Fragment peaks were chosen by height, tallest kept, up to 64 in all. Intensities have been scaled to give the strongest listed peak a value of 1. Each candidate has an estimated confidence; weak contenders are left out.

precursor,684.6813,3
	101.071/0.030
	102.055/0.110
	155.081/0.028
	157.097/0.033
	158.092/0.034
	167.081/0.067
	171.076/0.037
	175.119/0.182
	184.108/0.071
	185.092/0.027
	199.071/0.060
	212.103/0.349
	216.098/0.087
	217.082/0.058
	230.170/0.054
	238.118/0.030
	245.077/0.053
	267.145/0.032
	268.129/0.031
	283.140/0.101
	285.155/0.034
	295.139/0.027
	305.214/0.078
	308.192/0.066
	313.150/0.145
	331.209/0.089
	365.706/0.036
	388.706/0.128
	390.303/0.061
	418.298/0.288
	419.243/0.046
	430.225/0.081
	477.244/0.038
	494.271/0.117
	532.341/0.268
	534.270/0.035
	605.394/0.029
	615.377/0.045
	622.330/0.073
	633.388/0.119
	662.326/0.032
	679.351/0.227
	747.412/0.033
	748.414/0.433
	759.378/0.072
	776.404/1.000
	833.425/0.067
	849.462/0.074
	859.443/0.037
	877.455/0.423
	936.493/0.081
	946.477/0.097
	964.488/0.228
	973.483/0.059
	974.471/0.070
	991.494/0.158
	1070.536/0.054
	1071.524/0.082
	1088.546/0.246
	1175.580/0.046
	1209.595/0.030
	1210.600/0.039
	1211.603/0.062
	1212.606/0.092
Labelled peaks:
175.119: y1 +R
331.209: y3 +GV
494.271: y4 +Y
622.330: y5 +Q
679.351: y6 +G
776.404: y7 +P
388.706: y7 2+
991.494: y9 +NT
1088.546: y10 +P
418.298: b1 +[TMTpro]-L
532.341: b2 +N
633.388: b3 +T
748.414: b4 +D
877.455: b5 +E
964.488: b6 +S
1175.580: b8 +PN
158.092: y1-NH3
477.244: y4-NH3
662.326: y6-NH3
759.378: y7-NH3
430.225: y8-H2O 2+
973.483: y9-H2O
974.471: y9-NH3
1070.536: y10-H2O
1071.524: y10-NH3
615.377: b3-H2O
859.443: b5-H2O
946.477: b6-H2O
390.303: a1
605.394: a3
849.462: a5
936.493: a6
155.081: internal-PG
157.097: internal-GV
167.081: internal-SP-H2O
184.108: internal-PN-CO
185.092: internal-SP
199.071: internal-TD-H2O
212.103: internal-PN
216.098: internal-NT
217.082: internal-TD
245.077: internal-DE
283.140: internal-PGQ
295.139: internal-PNT-H2O
313.150: internal-PNT
101.071: Q immonium
102.055: E immonium
305.214: tag ion
Peptide call: [TMTpro]-LNTDESPNTPGQYGVR
Certainty: 99%
Modified residues: a TMTpro tag on the N-terminus
Chemical formula: C81[13C]7H139N23[15N]2O31
Calculated mass: 2051.0244 Da
Precursor mass error: -1.2 ppm
Explained intensity: 90%
Precursor neutral mass: 2051.022 Da
Residues the ladder does not order: G14-V15

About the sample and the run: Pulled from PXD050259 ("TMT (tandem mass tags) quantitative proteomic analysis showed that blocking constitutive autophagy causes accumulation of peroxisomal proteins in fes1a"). Sample species: Arabidopsis thaliana. Digestion was done with trypsin. Acquired on Q Exactive HF with HCD.